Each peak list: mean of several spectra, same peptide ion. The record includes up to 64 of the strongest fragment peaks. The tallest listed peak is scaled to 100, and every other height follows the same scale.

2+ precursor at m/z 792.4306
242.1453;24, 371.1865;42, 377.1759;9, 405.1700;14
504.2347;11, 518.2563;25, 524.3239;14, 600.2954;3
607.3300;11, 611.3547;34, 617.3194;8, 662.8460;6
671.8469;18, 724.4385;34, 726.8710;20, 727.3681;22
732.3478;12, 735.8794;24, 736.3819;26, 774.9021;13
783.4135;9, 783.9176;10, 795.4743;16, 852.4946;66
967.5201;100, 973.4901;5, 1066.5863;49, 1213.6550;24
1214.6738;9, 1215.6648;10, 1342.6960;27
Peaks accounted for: 967.52 -> y9 | 852.49 -> y8 | 1066.59 -> y10 | 371.19 -> b3 | 611.35 -> y5 | 724.44 -> y6 | 1342.70 -> y12 | 736.38 -> y13^2+ M+1 | 518.26 -> b4 | 1213.66 -> y11 | 242.15 -> b2 | 735.88 -> y13^2+ | 727.37 -> y13-NH3^2+ | 726.87 -> y13-H2O^2+ | 671.85 -> y12^2+ | 795.47 -> y7 | 524.32 -> y4 | 405.17 -> int(QEF) | 732.35 -> b6 | 504.23 -> int(QEFV) | 607.33 -> y11^2+ | 783.92 -> parent-H2O^2+ M+1 | 1215.66 -> y11 M+2 | 1214.67 -> y11 M+1 | 783.41 -> parent-H2O^2+ | 617.32 -> b5 | 662.85 -> y12-H2O^2+ | 973.49 -> b9 | 600.30 -> b5-NH3
Shortlist:
1. IQEFVDGALSHIVR: 99%
Mods: none
Molecular formula: C71H114N20O21
Calculated mass: 1582.8467 Da
Bond coverage: 10 of 13

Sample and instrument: The material is from Zea mays. MS2 fragmentation method: CID.